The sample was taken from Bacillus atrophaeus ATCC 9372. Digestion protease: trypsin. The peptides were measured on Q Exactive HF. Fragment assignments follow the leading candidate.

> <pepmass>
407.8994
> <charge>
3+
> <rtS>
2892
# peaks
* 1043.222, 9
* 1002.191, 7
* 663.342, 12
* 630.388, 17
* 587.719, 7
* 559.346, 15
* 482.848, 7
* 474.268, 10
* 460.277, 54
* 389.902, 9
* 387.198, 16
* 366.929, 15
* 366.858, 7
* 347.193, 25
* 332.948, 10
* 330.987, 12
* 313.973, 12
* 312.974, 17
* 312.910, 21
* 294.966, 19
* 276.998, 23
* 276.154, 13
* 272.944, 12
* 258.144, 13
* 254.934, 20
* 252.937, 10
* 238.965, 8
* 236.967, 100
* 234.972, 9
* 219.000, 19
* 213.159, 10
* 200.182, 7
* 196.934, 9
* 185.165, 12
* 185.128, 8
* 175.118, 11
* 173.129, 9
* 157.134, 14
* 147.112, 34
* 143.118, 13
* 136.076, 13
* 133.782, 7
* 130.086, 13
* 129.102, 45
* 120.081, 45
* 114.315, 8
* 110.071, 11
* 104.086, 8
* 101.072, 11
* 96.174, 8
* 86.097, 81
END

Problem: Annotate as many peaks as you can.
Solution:
- y1 +K, 147.112
- y2 +E, 276.154
- y3 +A, 347.193
- y4 +L, 460.277
- y5 +V, 559.346
- y6 +A, 630.388
- b6, 663.342
- y1-18, 129.102
- y1-17, 130.086
- y2-18, 258.144
- imm. L/I, 86.097
- imm. Q, 101.072
- imm. F, 120.081

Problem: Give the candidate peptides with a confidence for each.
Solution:
#1 TKSFQAVLAEK (0.99)

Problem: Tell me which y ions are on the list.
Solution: y1, y2, y3, y4, y5 and y6.